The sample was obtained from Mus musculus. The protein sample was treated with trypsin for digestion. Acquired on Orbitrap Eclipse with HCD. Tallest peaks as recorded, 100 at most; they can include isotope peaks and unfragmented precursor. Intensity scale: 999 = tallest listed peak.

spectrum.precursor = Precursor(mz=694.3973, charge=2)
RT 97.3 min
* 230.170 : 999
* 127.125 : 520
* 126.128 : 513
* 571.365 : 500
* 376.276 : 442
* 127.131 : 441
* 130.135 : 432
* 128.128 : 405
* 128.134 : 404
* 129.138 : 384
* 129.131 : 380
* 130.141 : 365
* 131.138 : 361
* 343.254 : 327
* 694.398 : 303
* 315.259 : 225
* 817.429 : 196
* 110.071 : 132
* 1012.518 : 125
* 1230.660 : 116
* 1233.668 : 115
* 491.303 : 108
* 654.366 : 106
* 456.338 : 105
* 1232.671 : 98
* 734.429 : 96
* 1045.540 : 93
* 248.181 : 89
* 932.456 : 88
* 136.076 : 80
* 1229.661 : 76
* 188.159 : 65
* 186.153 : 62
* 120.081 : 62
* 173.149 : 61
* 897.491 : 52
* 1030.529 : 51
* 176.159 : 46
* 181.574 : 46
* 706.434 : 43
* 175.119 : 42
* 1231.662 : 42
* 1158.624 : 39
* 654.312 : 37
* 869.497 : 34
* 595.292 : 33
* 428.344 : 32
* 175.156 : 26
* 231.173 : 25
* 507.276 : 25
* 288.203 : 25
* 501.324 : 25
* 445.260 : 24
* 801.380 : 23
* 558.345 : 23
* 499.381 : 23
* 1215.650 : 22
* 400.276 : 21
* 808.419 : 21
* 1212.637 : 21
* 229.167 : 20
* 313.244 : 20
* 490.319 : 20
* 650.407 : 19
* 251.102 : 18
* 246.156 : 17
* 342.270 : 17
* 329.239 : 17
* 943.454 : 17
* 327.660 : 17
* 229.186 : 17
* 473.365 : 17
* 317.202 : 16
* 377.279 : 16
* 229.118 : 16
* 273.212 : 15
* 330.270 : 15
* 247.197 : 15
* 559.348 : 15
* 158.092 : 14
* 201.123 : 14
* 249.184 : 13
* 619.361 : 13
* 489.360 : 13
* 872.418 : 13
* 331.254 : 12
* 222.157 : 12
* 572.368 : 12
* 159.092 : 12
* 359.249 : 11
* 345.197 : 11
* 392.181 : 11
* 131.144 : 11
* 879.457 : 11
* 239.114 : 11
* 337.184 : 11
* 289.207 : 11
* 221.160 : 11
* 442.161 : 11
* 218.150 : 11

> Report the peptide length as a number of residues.
7 residues long.

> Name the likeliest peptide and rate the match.
#1 [+229.1629]-LLDYYDK[+229.1629] (prob. 99%)

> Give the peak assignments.
230.170 → whole tag
127.125 → reporter
126.128 → reporter
571.365 → b3
376.276 → y1
127.131 → reporter
130.135 → reporter
128.128 → reporter
128.134 → reporter
129.138 → reporter
129.131 → reporter
130.141 → reporter
131.138 → reporter
343.254 → b1
694.398 → precursor++
315.259 → a1
817.429 → y4
1012.518 → b6
491.303 → y2
654.366 → y3
456.338 → b2
734.429 → b4
1045.540 → y6
932.456 → y5
136.076 → Imm-Y
897.491 → b5
706.434 → a4
869.497 → a5
428.344 → a2
231.173 → whole tag isotope
377.279 → y1 isotope
229.118 → internal LD
201.123 → internal LD-CO
572.368 → b3 isotope
359.249 → y1-NH3
392.181 → internal LDY
131.144 → reporter
442.161 → internal DYY

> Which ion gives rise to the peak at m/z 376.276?
For m/z 376.276, the assignment is y1: the last residue (K), charge 1+.

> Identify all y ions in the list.
y1, y2, y3, y4, y5 and y6.

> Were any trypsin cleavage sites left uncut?
No missed cleavages.